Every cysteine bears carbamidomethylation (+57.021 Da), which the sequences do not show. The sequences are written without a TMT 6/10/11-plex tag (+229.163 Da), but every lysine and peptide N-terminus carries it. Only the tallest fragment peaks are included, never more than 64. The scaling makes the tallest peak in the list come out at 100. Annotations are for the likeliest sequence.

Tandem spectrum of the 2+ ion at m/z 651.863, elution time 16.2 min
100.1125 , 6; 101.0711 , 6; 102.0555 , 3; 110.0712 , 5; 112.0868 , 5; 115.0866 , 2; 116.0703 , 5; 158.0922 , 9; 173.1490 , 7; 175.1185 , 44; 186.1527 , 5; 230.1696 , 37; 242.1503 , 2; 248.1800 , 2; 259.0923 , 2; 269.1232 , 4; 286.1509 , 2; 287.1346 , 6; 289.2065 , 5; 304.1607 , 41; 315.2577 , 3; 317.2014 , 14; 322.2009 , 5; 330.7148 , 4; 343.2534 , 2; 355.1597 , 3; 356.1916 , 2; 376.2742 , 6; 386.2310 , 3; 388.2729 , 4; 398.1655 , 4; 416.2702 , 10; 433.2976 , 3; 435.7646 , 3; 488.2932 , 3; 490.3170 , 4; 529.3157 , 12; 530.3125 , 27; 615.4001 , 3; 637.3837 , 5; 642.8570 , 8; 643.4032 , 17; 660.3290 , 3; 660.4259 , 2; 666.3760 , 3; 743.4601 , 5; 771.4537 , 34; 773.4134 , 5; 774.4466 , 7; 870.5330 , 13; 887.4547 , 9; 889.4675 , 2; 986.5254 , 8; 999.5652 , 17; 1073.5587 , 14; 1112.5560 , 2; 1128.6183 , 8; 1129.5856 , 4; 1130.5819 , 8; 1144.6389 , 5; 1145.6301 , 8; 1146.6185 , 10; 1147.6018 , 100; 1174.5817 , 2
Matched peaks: 101.07 [immonium Q]; 102.06 [immonium E]; 112.09 [immonium R-NH3]; 158.09 [y1-NH3]; 175.12 [y1]; 230.17 [cleaved tag]; 242.15 [int. LQ]; 259.09 [int. EE]; 286.15 [y2-H2O]; 287.13 [y2-NH3]; 289.21 [a1]; 304.16 [y2]; 317.20 [b1]; 356.19 [int. NLQ]; 388.27 [a2]; 416.27 [b2]; 530.31 [b3]; 642.86 [p-H2O++]; 660.33 [y5]; 743.46 [a5]; 771.45 [b5]; 773.41 [y6]; 887.45 [y7]; 986.53 [y8]; 999.57 [b7]
Leading candidate: SVNLQVEER [99%]
Mods: only the fixed ones
Formula: C52[13C]4H96N15[15N]O19
Backbone bonds with an ion: 7 of 8
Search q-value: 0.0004
Order not fixed by the main ion series: V6-E7

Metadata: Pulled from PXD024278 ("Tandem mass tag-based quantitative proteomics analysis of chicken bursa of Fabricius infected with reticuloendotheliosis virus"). The sample derives from Gallus gallus. Conditions of this sample: strain: specific-pathogen-free chicken; material: bursa of Fabricius; fraction: 5. Enzymatic digestion was performed using trypsin. Acquired on Q Exactive Plus with HCD.